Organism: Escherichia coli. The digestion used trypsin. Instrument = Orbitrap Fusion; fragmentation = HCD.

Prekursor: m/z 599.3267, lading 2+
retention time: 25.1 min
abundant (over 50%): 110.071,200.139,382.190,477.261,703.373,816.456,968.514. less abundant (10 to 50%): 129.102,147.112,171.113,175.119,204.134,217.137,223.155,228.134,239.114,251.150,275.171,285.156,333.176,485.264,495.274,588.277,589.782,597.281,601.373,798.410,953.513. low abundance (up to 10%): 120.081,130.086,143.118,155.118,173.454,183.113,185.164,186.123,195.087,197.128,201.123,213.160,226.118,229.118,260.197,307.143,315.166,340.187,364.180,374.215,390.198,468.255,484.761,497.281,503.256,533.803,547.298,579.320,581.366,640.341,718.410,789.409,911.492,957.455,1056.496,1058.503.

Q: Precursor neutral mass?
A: (m/z − 1.00728) × 2 = 1196.639 Da.

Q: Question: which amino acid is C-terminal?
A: Arginine (R).

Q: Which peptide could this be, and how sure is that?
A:
* MLHLTVEQAR (prob. 99%)

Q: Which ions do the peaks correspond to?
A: imm. H (110.07), y1 (175.12), a2 (217.14), b3-H2O (364.18), y3 (374.22), b3 (382.19), y8-H2O^2+ (468.26), y8^2+ (477.26), b4 (495.27), y4 (503.26), y9^2+ (533.80), y6 (703.37), y7 (816.46), y8 (953.51)
Probable co-eluting peptide: NIGISAHIDAGK, 2+, precursor 598.32. Ions: y1 (147.11), y2 (204.13), b2 (228.13), y3 (275.17), b3 (285.16), y4 (390.20), y6 (640.34), y8 (798.41), y9 (911.49), y10 (968.51)